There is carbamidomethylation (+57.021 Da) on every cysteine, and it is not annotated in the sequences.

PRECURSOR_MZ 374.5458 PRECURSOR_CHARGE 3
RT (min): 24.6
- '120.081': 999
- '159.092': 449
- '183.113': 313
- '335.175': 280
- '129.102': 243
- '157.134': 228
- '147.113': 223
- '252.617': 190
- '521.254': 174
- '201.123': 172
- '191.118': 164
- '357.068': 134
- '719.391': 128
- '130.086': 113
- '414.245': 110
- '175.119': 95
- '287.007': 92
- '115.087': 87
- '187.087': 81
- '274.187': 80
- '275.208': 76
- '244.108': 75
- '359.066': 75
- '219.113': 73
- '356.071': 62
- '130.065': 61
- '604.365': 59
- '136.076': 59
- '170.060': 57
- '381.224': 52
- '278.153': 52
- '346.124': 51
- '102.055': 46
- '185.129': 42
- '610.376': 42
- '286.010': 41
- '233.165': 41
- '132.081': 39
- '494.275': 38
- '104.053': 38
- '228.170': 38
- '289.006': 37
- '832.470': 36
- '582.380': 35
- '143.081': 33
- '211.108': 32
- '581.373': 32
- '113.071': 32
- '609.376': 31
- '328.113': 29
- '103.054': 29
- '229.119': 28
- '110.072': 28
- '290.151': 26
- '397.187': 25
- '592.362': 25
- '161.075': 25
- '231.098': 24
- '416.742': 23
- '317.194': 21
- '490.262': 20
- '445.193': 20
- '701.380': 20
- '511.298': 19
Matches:
* FAAIDTEVKK (almost certain, 99%)
PTMs: none
Formula: C51H84N12O16
Precursor error: +2.4 ppm
Explained intensity: 38%
Bond coverage: 6 of 9
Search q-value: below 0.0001
Residues whose order the peaks leave open: F1-A2, T6-V8
Peak assignments: 102.055 immonium E, 120.081 immonium F, 129.102 y_1-H2O+, 130.086 y_1-NH3+, 147.113 y_1+, 191.118 a_2+, 219.113 b_2+, 275.208 y_2+, 290.151 b_3+, 328.113 internal DTE-H2O, 346.124 internal DTE, 416.742 y_7++, 445.193 internal DTEV, 604.365 y_5+, 701.380 y_6-H2O+, 719.391 y_6+, 832.470 y_7+

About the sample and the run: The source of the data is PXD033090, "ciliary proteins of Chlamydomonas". Source species: Chlamydomonas reinhardtii. Conditions of this sample: strain: 21gr (CC-1690, mt+); genotype: wild type; material: cilia. Protease: trypsin. Instrument: Q Exactive HF; fragmentation: HCD.